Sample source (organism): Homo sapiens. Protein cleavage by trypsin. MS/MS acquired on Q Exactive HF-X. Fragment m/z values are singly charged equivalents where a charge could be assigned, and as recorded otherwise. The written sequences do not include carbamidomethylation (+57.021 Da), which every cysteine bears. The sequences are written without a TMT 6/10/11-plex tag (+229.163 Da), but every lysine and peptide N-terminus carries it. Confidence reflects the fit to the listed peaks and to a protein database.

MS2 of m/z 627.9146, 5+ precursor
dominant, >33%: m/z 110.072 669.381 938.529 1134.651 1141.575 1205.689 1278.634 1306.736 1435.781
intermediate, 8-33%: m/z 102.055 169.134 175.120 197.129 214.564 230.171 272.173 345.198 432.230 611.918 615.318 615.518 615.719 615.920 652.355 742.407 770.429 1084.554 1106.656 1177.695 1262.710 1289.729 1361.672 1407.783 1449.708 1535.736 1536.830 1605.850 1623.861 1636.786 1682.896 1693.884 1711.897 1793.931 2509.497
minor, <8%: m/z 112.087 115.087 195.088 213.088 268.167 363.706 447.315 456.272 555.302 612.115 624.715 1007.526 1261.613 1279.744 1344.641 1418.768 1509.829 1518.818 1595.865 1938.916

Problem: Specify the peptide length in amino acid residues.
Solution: 28 residues.

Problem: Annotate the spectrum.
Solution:
175.120 y1 +R
272.173 y2 +P
669.381 y6
770.429 y7 +T
1084.554 y10 +ANE
1141.575 y11 +G
1278.634 y12 +H
345.198 b1 +D
432.230 b2 +S
742.407 b5 +PGR
938.529 b7 +PV
1134.651 b9 +PV
1205.689 b10 +A
1306.736 b11 +T
1435.781 b12 +E
1536.830 b13 +T
1623.861 b14 +S
555.302 y5-NH3
652.355 y6-NH3
1261.613 y12-NH3
1361.672 y13-CH4SO
1535.736 y15-CH4SO
1636.786 y16-CH4SO
1518.818 b13-H2O
1605.850 b14-H2O
1793.931 b16-CH4SO
1106.656 a9
1177.695 a10
1407.783 a12
1595.865 a14
169.134 PV-CO internal
195.088 HG internal
197.129 PV internal
268.167 PVA internal
102.055 imm(E)
110.072 imm(H)
112.087 imm(R-NH3)
230.171 whole tag

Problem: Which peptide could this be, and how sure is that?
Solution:
1) DSPGRPVPVATETSSM(+15.99)HGANETPSGRPR (0.99)

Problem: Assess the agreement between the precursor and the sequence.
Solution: The m/z calculates to 627.9146, so the error is 0.0 ppm.

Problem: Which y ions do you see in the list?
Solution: y1, y2, y6, y7, y10, y11 and y12.

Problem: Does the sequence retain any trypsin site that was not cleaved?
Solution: No missed sites.